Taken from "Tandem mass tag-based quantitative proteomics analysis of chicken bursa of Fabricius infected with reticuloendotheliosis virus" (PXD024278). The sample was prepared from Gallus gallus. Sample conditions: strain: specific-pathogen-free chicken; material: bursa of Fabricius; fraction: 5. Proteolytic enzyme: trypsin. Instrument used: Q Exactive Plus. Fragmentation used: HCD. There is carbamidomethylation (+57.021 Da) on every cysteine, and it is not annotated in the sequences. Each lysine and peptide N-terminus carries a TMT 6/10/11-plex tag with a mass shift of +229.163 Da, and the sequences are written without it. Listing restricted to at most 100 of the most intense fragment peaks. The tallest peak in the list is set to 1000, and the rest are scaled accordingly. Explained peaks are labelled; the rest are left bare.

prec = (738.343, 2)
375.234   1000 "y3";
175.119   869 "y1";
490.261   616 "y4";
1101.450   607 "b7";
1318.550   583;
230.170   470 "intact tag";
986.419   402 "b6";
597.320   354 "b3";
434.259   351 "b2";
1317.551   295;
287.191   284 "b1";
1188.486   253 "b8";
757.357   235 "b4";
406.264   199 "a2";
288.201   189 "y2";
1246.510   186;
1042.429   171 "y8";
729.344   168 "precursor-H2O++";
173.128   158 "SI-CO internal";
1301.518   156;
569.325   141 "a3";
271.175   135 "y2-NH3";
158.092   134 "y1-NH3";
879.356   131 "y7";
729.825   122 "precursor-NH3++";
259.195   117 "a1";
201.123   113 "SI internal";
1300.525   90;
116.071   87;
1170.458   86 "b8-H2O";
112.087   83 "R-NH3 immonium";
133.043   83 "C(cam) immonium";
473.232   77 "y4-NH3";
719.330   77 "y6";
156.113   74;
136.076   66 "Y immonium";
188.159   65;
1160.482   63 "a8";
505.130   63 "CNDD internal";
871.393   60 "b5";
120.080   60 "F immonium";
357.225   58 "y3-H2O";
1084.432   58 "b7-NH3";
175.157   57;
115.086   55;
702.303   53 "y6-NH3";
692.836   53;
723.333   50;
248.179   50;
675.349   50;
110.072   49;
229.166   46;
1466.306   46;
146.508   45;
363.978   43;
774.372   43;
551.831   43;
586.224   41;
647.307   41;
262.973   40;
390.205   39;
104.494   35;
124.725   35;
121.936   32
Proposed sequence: GFYCNDDSIR (very strong)
Theoretical neutral mass: 1474.6714 Da | Matched intensity: 77% | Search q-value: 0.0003 | Source protein: Phospholipid phosphatase 2 (PLPP2, A0A8V1AEZ8)